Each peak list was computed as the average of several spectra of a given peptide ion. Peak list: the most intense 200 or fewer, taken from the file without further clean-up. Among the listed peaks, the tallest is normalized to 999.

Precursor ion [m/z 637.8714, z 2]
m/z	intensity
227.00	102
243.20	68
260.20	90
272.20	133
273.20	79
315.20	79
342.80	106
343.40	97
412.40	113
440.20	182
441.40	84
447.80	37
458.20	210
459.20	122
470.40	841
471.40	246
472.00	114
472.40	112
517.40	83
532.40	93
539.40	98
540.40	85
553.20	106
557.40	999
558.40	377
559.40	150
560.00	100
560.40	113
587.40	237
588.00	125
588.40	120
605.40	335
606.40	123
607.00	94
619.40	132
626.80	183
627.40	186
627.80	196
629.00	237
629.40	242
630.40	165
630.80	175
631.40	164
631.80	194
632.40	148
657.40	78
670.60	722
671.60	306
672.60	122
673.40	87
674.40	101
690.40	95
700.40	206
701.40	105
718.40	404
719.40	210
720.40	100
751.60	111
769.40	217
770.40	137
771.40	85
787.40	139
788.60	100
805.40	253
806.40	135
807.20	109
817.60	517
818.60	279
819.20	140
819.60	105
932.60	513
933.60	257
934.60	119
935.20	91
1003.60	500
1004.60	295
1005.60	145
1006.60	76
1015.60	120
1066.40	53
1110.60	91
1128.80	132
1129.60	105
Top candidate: TGIADFISPILK (firm)
Modifications: none | Formula: C60H99N13O17 | Share of listed intensity explained: 60% | From protein: Inactive all-trans-retinol 13,14-reductase (retsatl, B0S6C5) | Stretches of unproven order: T1-I3, P9-I10, L11-K12
What each peak is:
y2-NH3: 243.20
y2: 260.20
b3: 272.20
a4: 315.20
b5-H2O: 440.20
b5: 458.20
y4: 470.40
y4 M+1: 471.40
y5-H2O: 539.40
y5: 557.40
y5 M+1: 558.40
y11 2+ or b6-H2O: 587.40
b6: 605.40
b6 M+1: 606.40
precursor-H2O 2+: 629.00
y6: 670.60
y6 M+1: 671.60
b7-H2O: 700.40
b7-H2O M+1: 701.40
b7: 718.40
b7 M+1: 719.40
b8-H2O: 787.40
b8: 805.40
b8 M+1: 806.40
y7: 817.60
y7 M+1: 818.60
y8: 932.60
y8 M+1: 933.60
y9: 1003.60
y9 M+1: 1004.60
b10: 1015.60

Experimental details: Material from Danio rerio was analysed. Fragmentation method: CID. Fragment tolerance: 0.5 m/z.